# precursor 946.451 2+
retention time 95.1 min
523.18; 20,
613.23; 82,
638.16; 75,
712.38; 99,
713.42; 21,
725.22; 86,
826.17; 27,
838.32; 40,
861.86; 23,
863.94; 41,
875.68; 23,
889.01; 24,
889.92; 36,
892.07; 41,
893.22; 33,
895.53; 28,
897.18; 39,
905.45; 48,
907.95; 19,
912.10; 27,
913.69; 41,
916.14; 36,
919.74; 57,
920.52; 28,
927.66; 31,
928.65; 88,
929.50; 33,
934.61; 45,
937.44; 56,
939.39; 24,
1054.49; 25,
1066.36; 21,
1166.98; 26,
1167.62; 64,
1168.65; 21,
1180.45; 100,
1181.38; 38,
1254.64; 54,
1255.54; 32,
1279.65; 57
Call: [+42.0106]-ASLADLVNLDLSDC[+57.0215]TDK
Estimated probability: 99%
Mods: acetylation on the N-terminus and carbamidomethylation on C14
Chemical formula: C78H130N20O32S
Calculated mass: 1890.8881 Da
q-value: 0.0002
Measured neutral mass: 1890.887 Da
Order not shown by the fragments: S2-L6, C14-K17
Fragment ions: y4 (523.18), b6 (613.23), y5 (638.16), b7 (712.38), b7 iso1 (713.42), y6 (725.22), y7 (838.32), y16(2+) (889.92), p-H2O(2+) (937.44), b9 (939.39), b10 (1054.49), y9 (1066.36), b11 (1167.62), b11 iso1 (1168.65), y10 (1180.45), y10 iso1 (1181.38), b12 (1254.64), b12 iso1 (1255.54), y11 (1279.65)

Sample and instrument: Digestion protease: trypsin. Frag. method: CID. Expect fragment mass errors of up to 0.5 m/z.